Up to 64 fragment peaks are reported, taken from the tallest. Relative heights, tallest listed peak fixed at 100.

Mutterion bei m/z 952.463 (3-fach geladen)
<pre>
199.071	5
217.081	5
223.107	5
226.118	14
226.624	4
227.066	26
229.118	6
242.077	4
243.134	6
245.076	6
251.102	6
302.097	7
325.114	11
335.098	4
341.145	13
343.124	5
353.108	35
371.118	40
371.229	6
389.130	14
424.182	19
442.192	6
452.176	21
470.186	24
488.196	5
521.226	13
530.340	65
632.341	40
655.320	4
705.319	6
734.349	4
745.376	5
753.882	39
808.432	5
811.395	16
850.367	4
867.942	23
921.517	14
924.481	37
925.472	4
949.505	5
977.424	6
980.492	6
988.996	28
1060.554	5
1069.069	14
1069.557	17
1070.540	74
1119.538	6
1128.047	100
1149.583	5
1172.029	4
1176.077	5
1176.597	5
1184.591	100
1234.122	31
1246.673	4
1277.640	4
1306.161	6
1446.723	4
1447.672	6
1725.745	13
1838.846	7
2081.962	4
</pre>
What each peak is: 530.340 is y5, 808.432 is y7 +YD, 921.517 is y8 +L, 632.341 is y11^2+ +ARD, 753.882 is y13^2+ +QD, 811.395 is y14^2+ +D, 867.942 is y15^2+ +I, 924.481 is y16^2+ +L, 988.996 is y17^2+ +E, 1070.540 is y18^2+ +Y, 1128.047 is y19^2+ +D, 1184.591 is y20^2+ +I, 1234.122 is y21^2+ +V, 1277.640 is y22^2+ +S, 1306.161 is y23^2+ +G, 245.076 is b2 +ED, 302.097 is b3 +G, 389.130 is b4 +S, 488.196 is b5 +V, 745.376 is y13-NH3^2+, 980.492 is y17-NH3^2+, 1119.538 is y19-NH3^2+, 1176.077 is y20-NH3^2+, 227.066 is b2-H2O, 371.118 is b4-H2O, 470.186 is b5-H2O, 217.081 is a2, 229.118 is ID internal, 243.134 is EL internal, 521.226 is IDYE internal
Proposed peptide: EDGSVIDYELIDQDARDLYDAGVKR
P(correct): 0.99
Mods: none
Molecular formula: C122H191N33O46
Backbone bonds with an ion: 15 of 24
Protein: Annexin A2 (ANXA2, P07355)
Location: 181-205
Protein's organism: Homo sapiens
Observed mass: 2854.367 Da
Residues whose order the peaks leave open: E1-D2, Q13-D14, A15-D17, Y19-D20, A21-R25

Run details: The analysed material came from Homo sapiens. Spectra were acquired by HCD fragmentation.